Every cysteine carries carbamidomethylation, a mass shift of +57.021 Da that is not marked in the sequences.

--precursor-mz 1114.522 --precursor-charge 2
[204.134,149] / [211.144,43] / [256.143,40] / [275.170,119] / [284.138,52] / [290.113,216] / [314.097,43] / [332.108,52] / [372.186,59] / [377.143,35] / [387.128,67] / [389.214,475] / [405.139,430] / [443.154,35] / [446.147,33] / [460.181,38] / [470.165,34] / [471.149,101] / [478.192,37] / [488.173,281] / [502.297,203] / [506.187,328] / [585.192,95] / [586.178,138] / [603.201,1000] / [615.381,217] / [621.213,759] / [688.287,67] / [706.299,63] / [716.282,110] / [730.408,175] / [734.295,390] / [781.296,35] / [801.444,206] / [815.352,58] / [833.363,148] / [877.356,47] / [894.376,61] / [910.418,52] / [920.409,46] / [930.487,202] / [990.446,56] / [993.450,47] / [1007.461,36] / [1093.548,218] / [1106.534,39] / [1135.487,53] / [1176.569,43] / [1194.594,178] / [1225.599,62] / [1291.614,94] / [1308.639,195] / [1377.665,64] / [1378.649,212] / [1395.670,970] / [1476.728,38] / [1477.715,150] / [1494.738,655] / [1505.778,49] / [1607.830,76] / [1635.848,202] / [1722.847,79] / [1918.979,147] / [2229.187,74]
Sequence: [+27.9949]-FNDTDIVSNTYEADLINAGK
Confidence in the match: 90%
Formula: C96H146N24O37
Matched intensity: 84%
Cleavages seen: 17 of 19
Organism: Flavobacterium johnsoniae
Measured neutral mass: 2227.029 Da
Matched peaks: b5-H2O 603.20; y13 1395.67; b5 621.21; y14 1494.74; y4 389.21; b3 405.14; b6 734.30; b4 506.19; b4-H2O 488.17; y10 1093.55; y6 615.38; b2 290.11; y13-NH3 1378.65; y8 801.44; y5 502.30; y9 930.49; y12 1308.64; y11 1194.59; y7 730.41; y14-NH3 1477.72; y2 204.13; b7 833.36; y3 275.17; b6-H2O 716.28; y12-NH3 1291.61; y16 1722.85; y15 1607.83; b3-H2O 387.13; y13-H2O 1377.67; a6 706.30; y4-NH3 372.19; b7-H2O 815.35; b10 1135.49; internal-DTD 332.11; internal-DTD-H2O 314.10; y14-H2O 1476.73; a4 478.19; a3 377.14; internal-NDTD 446.15

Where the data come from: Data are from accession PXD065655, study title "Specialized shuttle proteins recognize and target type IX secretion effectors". Source species: Flavobacterium johnsoniae. Experimental condition: strain: CJ1827 (streptomycin-resistant derivative of ATCC 17061); material: cell lysate; medium: Casitone Yeast Extract (CYE); extract: anti-GFP co-immunoprecipitation after DSSO cross-linking. Digest: trypsin. MS/MS acquired on Q Exactive Plus. The peak lists were processed by MaxQuant, which moves fragments of known charge to their 1+ m/z.